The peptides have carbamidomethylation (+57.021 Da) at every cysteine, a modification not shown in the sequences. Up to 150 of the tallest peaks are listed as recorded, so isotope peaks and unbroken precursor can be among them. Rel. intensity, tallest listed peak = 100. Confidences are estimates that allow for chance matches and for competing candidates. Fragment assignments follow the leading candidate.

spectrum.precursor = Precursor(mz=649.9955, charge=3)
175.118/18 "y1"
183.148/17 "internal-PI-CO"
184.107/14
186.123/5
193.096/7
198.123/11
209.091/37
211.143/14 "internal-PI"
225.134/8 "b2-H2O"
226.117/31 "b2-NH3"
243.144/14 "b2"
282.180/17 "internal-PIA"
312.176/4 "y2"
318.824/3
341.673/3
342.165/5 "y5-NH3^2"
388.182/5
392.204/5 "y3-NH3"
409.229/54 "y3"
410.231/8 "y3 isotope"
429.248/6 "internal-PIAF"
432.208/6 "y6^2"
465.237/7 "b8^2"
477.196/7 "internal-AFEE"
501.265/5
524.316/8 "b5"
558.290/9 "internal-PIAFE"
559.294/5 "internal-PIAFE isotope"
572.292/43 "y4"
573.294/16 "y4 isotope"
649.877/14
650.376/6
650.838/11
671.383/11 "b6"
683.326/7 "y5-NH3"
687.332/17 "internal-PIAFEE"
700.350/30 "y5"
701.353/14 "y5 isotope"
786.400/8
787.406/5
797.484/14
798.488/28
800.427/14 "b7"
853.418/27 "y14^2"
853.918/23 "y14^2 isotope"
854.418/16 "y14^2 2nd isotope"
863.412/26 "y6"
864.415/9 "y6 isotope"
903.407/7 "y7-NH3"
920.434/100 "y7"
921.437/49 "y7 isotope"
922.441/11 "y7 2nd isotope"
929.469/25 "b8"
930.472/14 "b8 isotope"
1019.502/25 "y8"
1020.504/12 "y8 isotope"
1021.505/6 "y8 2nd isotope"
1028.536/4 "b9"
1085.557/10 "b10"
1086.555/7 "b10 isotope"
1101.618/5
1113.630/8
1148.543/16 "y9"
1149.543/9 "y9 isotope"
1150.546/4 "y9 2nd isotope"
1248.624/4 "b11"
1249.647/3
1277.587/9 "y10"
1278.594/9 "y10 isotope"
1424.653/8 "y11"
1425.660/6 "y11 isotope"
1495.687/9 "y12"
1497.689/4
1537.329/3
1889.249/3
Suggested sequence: NKPIAFEEVGYQYPHR
Estimated confidence: 0.99
Other candidates: nothing close
Chemical formula: C90H130N24O25 | Monoisotopic mass: 1946.9639 Da | Precursor error: +0.4 ppm | Intensity explained: 81% | Bonds covered: 13 of 15 | Protein match: Propane 2-monooxygenase, hydroxylase component large subunit (mimA, A0QTU8) | Species: Mycolicibacterium smegmatis | Neutral mass: 1946.965 Da | Residues the ladder does not order: N1-K2, P3-I4

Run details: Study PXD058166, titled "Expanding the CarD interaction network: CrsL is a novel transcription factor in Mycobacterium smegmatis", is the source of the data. Sample organism: Mycolicibacterium smegmatis. Experimental condition: material: cells; genotype: wild type (untagged); time: stationary phase (24 h); medium: Middlebrook 7H9 with 0.2% glycerol and 0.05% Tween 80; extract: anti-FLAG immunoprecipitation eluate. For digestion, trypsin was used. The instrument in this experiment was Orbitrap Fusion Lumos; ions were fragmented by HCD.